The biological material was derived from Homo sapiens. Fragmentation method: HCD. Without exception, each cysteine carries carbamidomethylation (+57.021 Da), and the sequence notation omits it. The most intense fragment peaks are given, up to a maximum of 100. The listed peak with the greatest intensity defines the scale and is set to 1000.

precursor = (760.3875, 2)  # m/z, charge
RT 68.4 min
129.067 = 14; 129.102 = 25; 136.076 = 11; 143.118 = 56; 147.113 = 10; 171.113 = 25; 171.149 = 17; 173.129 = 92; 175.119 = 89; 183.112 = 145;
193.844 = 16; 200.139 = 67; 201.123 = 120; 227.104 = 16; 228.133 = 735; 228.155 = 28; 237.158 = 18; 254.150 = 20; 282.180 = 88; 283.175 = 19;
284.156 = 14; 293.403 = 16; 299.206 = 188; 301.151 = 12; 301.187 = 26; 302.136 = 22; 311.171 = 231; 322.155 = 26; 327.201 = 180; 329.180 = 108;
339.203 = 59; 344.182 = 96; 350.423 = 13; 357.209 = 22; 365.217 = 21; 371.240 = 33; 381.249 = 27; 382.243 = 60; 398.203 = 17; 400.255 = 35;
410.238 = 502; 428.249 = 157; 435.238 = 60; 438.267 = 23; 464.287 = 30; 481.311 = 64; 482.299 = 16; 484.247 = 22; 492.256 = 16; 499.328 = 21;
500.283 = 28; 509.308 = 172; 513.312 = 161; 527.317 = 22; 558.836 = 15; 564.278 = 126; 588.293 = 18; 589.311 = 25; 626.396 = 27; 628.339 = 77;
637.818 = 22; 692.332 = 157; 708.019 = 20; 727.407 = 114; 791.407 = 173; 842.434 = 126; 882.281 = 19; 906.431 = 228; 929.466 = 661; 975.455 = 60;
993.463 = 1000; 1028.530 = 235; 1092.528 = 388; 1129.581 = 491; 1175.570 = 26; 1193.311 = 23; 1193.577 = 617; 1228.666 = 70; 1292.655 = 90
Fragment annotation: 175.119 [y1 +R], 322.155 [y2 +M[Oxidation]], 435.238 [y3 +L], 564.278 [y4 +E], 692.332 [y5 +Q], 791.407 [y6 +V], 906.431 [y7 +D], 993.463 [y8 +S], 1092.528 [y9 +V], 1193.577 [y10 +T], 1292.655 [y11 +V], 129.067 [b2 +AG], 228.133 [b3 +V], 327.201 [b4 +V], 428.249 [b5 +T], 527.317 [b6 +V], 371.240 [y3-CH4SO], 500.283 [y4-CH4SO], 628.339 [y5-CH4SO], 727.407 [y6-CH4SO], 842.434 [y7-CH4SO], 929.466 [y8-CH4SO], 975.455 [y8-H2O], 1028.530 [y9-CH4SO], 1129.581 [y10-CH4SO], 1175.570 [y10-H2O], 588.293 [y10-H2O++], 637.818 [y11-H2O++], 410.238 [b5-H2O], 509.308 [b6-H2O], 200.139 [a3], 299.206 [a4], 400.255 [a5], 173.129 [VT-CO internal], 183.112 [VT-H2O internal], 201.123 [VT internal], 302.136 [VSD internal], 357.209 [GVVT internal]
Likeliest peptide: AGVVTVSDVQELM[Oxidation]R
Certainty: 99%
Also possible: -
Modified residues: oxidation on M13
Theoretical neutral mass: 1518.7712 Da
Share of listed intensity explained: 82%
Bond coverage: 12 of 13
Protein: 26S proteasome non-ATPase regulatory subunit 9 (PSMD9, O00233)